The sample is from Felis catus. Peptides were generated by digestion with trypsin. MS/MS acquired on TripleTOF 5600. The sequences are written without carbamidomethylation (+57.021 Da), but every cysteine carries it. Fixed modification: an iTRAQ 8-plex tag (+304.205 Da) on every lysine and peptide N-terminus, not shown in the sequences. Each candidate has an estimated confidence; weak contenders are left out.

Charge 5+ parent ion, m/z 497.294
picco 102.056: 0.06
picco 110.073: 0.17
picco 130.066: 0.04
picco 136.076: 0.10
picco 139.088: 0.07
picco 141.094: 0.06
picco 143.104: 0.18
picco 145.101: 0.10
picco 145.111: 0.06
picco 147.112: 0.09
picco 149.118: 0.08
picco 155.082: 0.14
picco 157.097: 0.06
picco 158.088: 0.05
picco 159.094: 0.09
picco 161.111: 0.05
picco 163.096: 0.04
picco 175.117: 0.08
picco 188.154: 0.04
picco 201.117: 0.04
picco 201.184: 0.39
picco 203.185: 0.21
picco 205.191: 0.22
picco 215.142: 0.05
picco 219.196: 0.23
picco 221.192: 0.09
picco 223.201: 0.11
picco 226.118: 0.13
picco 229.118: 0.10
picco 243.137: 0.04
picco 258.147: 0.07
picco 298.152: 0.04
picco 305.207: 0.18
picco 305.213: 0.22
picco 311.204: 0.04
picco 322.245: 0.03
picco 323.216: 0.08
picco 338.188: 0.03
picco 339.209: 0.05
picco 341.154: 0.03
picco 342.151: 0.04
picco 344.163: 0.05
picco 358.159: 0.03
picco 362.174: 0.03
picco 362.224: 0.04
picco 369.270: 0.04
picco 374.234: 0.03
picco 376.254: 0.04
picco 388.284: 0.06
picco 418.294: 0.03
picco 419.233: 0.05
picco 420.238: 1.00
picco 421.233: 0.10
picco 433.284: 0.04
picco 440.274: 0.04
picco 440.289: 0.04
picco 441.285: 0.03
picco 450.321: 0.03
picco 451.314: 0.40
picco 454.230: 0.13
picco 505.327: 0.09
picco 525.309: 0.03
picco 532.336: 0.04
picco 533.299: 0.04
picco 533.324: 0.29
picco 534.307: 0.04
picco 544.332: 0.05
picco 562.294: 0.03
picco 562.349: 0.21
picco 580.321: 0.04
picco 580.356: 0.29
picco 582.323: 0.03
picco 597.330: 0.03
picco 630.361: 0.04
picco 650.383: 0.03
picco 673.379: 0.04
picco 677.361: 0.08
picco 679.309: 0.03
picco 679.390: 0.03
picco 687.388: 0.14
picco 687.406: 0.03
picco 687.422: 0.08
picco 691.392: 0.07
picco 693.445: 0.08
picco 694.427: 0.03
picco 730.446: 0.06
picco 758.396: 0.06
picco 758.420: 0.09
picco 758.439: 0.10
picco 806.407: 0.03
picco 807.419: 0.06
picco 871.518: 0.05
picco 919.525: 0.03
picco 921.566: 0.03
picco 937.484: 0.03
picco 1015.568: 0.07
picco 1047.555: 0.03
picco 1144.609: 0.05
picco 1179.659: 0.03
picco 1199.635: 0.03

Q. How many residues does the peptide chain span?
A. Length: 14 residues.

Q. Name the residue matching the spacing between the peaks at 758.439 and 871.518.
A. Gap: 113.079 | Match: leucine or isoleucine (L/I) | Residue mass: 113.084

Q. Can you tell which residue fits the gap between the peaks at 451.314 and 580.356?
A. It works out to 129.042, which fits glutamate (E) (residue mass 129.043).

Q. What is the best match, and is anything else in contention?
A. DLPGALDEKELIEK (confidence 99%)

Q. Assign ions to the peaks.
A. E immonium at 102.06 | internal-PGA at 226.12 | cleaved tag at 305.21 | internal-LDE at 358.16 | b1 at 420.24 | y1 at 451.31 | internal-PGALD at 454.23 | a2 at 505.33 | b2 at 533.32 | y2-H2O at 562.35 | y2 at 580.36 | internal-EKE-H2O at 673.38 | b4 at 687.41 | internal-EKE at 691.39 | y3 at 693.45 | b5 at 758.44 | b6 at 871.52